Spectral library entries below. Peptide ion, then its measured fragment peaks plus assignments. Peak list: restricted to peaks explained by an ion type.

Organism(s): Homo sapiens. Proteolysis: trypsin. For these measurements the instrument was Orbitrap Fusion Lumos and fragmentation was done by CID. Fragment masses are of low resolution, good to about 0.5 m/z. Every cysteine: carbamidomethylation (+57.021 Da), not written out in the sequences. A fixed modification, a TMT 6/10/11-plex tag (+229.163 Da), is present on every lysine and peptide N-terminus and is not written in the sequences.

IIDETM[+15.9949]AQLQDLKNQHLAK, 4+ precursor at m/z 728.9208
447.21 → 925 y2
560.25 → 697 y3
763.10 → 591 y9 2+
785.03 → 745 b16 3+
801.46 → 756 b5
822.80 → 999 b17 3+
826.91 → 721 y10 2+
883.54 → 649 y11 2+
948.31 → 349 b6
How sure: confident

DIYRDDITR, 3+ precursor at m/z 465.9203
175.09 → 120 y1
345.18 → 330 b1
389.16 → 459 y3 or b4 2+
447.19 → 67 b5 2+
458.18 → 127 b2
459.84 → 441 p-H2O 3+
504.29 → 999 y4 or b6 2+
526.34 → 672 y8 2+
560.81 → 192 b7 2+
602.28 → 142 b8-H2O 2+ or y5-NH3
611.22 → 290 b8 2+
619.34 → 229 y5
How sure: confident

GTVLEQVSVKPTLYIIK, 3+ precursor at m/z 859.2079
376.15 → 127 y1
487.22 → 113 b3
489.24 → 90 y2
600.29 → 102 b4
717.57 → 185 y8 2+
729.21 → 139 b5
750.50 → 999 b10 2+
765.34 → 115 y4
810.46 → 181 y10 2+
849.99 → 92 b12 2+
906.14 → 105 b13 2+
987.66 → 144 b14 2+
988.62 → 159 y13 2+
1043.56 → 148 b8
1076.55 → 388 y7
1077.49 → 235 y7 isotope
1101.10 → 140 b16 2+
How sure: confident

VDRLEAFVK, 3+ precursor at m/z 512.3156
300.70 → 387 b3 2+
376.23 → 739 y1
421.74 → 999 b5 2+
444.18 → 394 b2
457.13 → 171 b6 2+
475.21 → 679 y2
476.25 → 169 y2 isotope
506.18 → 313 p-H2O 3+
530.80 → 271 b7 2+
546.37 → 945 y7 2+
580.36 → 319 b8 2+
583.27 → 179 b3-NH3
604.02 → 151 y8 2+
622.30 → 473 y3
693.31 → 648 y4
694.31 → 194 y4 isotope
696.29 → 228 b4-NH3
825.37 → 216 b5-NH3
896.41 → 215 b6-NH3
How sure: fairly confident